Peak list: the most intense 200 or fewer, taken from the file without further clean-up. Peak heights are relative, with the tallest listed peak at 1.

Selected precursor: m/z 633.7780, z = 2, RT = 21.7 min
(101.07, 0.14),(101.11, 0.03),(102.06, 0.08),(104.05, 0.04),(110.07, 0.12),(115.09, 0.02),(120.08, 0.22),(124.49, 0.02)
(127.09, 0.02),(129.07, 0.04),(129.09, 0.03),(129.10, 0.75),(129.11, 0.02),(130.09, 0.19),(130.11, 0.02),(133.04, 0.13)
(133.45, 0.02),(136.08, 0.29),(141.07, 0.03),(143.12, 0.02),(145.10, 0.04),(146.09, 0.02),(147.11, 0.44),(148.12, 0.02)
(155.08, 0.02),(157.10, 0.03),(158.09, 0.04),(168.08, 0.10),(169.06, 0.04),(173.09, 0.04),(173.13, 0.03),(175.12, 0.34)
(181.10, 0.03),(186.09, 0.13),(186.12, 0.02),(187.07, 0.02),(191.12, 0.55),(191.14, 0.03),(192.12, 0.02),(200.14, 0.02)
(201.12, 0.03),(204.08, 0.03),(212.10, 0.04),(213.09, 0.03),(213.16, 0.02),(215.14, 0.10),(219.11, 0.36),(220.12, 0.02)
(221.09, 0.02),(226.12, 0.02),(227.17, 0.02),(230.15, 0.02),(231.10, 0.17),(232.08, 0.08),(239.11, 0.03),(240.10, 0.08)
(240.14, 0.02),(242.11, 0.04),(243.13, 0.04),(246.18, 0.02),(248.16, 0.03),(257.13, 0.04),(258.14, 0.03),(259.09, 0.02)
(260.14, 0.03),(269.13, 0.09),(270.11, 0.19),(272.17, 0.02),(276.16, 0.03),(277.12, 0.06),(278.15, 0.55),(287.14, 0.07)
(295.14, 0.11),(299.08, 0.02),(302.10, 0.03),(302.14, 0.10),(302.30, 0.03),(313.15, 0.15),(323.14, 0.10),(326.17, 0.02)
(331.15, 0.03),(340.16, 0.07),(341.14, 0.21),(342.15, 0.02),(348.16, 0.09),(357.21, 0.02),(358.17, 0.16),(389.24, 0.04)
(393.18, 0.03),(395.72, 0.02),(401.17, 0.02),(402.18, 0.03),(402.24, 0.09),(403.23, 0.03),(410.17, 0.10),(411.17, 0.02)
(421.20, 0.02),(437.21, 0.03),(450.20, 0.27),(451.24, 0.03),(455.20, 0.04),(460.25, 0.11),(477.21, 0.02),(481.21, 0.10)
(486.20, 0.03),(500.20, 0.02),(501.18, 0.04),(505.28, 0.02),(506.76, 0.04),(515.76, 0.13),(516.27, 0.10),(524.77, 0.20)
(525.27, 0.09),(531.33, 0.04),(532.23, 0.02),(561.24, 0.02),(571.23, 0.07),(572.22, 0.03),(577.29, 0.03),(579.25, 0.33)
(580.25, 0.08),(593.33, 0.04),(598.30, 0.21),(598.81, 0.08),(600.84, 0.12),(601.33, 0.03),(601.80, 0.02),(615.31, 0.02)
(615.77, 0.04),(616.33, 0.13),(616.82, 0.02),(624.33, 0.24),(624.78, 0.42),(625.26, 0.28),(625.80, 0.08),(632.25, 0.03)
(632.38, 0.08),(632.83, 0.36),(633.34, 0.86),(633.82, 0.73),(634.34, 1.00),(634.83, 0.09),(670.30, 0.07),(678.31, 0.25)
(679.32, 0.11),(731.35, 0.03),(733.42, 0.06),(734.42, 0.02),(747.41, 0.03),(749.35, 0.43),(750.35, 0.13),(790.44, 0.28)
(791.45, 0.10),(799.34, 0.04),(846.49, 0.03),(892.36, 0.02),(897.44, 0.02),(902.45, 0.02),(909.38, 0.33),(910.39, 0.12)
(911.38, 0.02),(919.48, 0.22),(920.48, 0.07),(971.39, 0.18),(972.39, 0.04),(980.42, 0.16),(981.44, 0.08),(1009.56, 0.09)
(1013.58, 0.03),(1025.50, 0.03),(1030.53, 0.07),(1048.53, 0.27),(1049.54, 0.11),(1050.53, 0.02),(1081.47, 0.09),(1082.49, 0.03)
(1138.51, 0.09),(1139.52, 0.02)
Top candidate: QGTAC(+57.02)AVEGDMK
Probability correct: 99%
Close rivals: none
Modifications: carbamidomethylation on C5
Chemical formula: C49H83N15O20S2
Mass error: +2.7 ppm
Matched intensity: 41%
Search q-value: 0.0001
Neutral mass: 1265.541 Da
Ion assignments:
101.07  a1
101.11  immonium K
102.06  immonium E
104.05  immonium M
129.10  y1-H2O
130.09  y1-NH3
130.11  y1-H2O isotope
133.04  immonium C(cam)
145.10  internal TA-CO
147.11  y1
148.12  y1 isotope
155.08  internal TA-H2O
158.09  a2
168.08  b2-H2O
169.06  b2-NH3
173.09  internal TA
186.09  b2
187.07  internal EG
204.08  internal AC(+57.02)-CO
232.08  internal AC(+57.02)
260.14  y2-H2O
269.13  b3-H2O
270.11  b3-NH3
278.15  y2
287.14  b3
302.10  internal EGD
331.15  y6-NH3²⁺
340.16  b4-H2O
341.14  b4-NH3
342.15  b4-NH3 isotope
358.17  b4
393.18  y3
401.17  internal VEGD
450.20  y4
455.20  y8²⁺
500.20  b5-H2O
501.18  b5-NH3
532.23  y10-H2O²⁺
561.24  y5-H2O
571.23  b6-H2O
572.22  b6-NH3
579.25  y5
580.25  y5 isotope
624.78  p-H2O²⁺
625.26  p-NH3²⁺
670.30  b7-H2O
678.31  y6
679.32  y6 isotope
731.35  y7-H2O
749.35  y7
750.35  y7 isotope
799.34  b8-H2O
892.36  y8-NH3
909.38  y8
910.39  y8 isotope
911.38  y8 2nd isotope
971.39  b10-H2O
972.39  b10-H2O isotope
980.42  y9
1081.47  y10
1138.51  y11

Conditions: Proteolytic enzyme: trypsin.